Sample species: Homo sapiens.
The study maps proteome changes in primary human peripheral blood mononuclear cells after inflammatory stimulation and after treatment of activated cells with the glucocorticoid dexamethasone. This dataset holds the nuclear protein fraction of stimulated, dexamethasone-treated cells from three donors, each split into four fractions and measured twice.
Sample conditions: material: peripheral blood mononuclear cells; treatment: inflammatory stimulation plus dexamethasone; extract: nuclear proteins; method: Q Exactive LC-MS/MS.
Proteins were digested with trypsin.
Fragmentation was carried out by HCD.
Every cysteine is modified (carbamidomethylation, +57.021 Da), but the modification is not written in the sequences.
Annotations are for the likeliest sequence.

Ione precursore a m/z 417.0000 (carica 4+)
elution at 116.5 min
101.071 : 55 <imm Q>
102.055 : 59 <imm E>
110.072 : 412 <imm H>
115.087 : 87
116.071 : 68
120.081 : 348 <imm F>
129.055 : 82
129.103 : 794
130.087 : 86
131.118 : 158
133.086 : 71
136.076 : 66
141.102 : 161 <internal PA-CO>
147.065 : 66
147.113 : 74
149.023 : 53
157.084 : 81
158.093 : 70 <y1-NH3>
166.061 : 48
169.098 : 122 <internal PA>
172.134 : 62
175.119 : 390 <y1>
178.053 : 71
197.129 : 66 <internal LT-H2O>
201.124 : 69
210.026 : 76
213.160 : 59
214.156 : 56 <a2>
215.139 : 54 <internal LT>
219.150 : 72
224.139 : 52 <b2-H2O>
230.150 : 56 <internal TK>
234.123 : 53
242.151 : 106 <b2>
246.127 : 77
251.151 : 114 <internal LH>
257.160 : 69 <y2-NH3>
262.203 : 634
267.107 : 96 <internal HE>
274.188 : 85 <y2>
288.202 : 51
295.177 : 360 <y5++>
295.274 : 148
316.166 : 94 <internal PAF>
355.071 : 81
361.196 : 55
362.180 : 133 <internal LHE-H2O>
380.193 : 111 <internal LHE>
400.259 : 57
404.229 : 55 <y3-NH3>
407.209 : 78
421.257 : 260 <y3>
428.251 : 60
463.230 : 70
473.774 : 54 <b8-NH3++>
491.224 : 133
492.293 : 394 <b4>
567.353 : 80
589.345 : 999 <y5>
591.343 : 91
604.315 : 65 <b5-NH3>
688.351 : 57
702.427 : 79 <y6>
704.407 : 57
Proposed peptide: LQLHELTKLPAFVR, probability 99%
Modified residues: none
Molecular formula: C78H129N21O19
Theoretical neutral mass: 1663.9774 Da
Mass error: -3.9 ppm
Bonds covered: 7 of 13
Source protein: Lysine-specific demethylase 6A (KDM6A, O15550)
Location: 1098-1111
Neutral mass: 1663.971 Da
Order not shown by the fragments: L1-Q2, L3-H4, E5-K8, P10-A11